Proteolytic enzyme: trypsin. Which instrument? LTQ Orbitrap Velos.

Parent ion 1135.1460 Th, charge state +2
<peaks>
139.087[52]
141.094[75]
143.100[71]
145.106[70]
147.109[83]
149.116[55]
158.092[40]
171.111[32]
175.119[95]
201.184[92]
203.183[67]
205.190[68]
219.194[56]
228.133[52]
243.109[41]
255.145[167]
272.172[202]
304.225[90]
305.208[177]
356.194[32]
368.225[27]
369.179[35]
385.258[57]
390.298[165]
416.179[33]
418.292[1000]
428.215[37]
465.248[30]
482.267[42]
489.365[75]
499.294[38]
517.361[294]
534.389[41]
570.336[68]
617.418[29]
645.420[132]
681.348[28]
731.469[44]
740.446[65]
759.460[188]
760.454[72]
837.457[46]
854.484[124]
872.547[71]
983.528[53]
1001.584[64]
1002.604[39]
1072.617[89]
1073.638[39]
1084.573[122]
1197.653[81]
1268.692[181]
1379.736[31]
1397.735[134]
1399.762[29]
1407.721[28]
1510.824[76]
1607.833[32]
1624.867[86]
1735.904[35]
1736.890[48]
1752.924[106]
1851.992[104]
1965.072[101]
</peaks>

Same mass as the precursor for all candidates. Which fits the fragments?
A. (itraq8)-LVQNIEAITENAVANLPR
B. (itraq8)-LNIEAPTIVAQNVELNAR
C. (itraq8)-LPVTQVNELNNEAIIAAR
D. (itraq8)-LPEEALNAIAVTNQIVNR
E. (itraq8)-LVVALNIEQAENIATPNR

(A)

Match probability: 0.99
Peak labels:
mz,ion
175.12,y1
272.17,y2
385.26,y3
499.29,y4
570.34,y5
740.45,y7
854.48,y8
983.53,y9
1084.57,y10
1197.65,y11
1268.69,y12
1397.74,y13
1510.82,y14
1624.87,y15
1752.92,y16
1851.99,y17
418.29,b1
517.36,b2
645.42,b3
759.46,b4
872.55,b5
1001.58,b6
1072.62,b7
158.09,y1-NH3
255.15,y2-NH3
368.23,y3-NH3
482.27,y4-NH3
837.46,y8-NH3
1379.74,y13-H2O
1607.83,y15-NH3
1735.90,y16-NH3
390.30,a1
489.37,a2
617.42,a3
731.47,a4
171.11,int AV
228.13,int VQ
243.11,int QN
356.19,int QNI
416.18,int TENA
428.22,int NIEA